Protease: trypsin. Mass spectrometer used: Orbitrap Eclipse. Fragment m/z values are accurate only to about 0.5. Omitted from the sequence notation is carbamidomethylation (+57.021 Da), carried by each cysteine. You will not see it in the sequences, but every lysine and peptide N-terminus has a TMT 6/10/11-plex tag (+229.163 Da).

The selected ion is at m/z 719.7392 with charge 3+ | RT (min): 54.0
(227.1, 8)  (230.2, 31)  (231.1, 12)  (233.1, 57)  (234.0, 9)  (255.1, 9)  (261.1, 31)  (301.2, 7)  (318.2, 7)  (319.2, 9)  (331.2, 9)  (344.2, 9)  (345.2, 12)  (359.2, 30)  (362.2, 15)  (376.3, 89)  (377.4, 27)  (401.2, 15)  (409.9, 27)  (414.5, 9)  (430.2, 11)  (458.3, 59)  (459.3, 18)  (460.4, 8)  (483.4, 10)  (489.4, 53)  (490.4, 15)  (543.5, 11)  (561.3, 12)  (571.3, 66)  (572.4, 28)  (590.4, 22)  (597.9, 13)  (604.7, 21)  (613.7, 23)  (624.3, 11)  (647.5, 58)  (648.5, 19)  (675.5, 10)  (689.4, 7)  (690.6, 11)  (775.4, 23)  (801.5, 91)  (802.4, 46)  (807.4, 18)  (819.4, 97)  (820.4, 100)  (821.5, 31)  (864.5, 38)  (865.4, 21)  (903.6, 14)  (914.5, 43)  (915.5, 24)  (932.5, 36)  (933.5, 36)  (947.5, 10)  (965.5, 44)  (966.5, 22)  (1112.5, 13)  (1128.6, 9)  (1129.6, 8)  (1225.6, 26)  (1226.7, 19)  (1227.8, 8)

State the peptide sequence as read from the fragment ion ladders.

At charge 3+, a precursor m/z of 719.7392 gives a neutral mass of 2156.196 Da.

Reading the y ions from the C-terminus, with water plus a proton (19.018) as the start:
y1 376.3: +357.3 = K(+229.16)
y2 489.4: +113.1 = L/I
y3 590.4: +101.0 = T
y5 807.4: +217.0 = a mass that would fit C(+57.02) + G
y6 864.5: +57.1 = G
y7 965.5: +101.0 = T
y8 1128.6: +163.1 = Y
y9 1225.6: +97.0 = P
MH+ - last y ion: 931.6 = unidentified residues

b series | from N-terminus | start H+ (1.007):
b1 359.2: +358.2 = E with the terminal +229.16
b2 458.3: +99.1 = V
b3 571.3: +113.0 = L/I
b5 819.4: +248.1 = a mass that would fit F + T, or M(+15.99) + T
b6 932.5: +113.1 = L/I

That gives EVL[gap 248.1]LPYTG[gap 217.0]TLK; these steps do not settle the rest. L is written for L/I.

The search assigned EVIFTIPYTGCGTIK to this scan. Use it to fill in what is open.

248.1 Da is FT, whose residues add up to 248.116.
217.0 Da is C(cam)G, whose residues add up to 217.052.
Whole peptide: calculated 2156.196 Da, measured 2156.196.

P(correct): 0.99
Ion assignments: {"b5": 819.4, "b5-H2O": 801.5, "y1": 376.3, "b3": 571.3, "b2": 458.3, "y4 or b9++": 647.5, "y2": 489.4, "b5-H2O isotope": 802.4, "y7": 965.5, "b6-H2O": 914.5, "y6": 864.5, "b6": 932.5, "b1": 359.2, "b3 isotope": 572.4, "y1 isotope": 377.4, "y9": 1225.6, "b6-H2O isotope": 915.5, "b12-H2O++": 775.4, "y9++": 613.7, "y7 isotope": 966.5, "y3": 590.4, "y6 isotope": 865.4, "y9 isotope": 1226.7, "y5": 807.4, "b2 isotope": 459.3, "y2 isotope": 490.4, "a2": 430.2, "y7++": 483.4, "y7-H2O": 947.5, "a1": 331.2, "y8": 1128.6}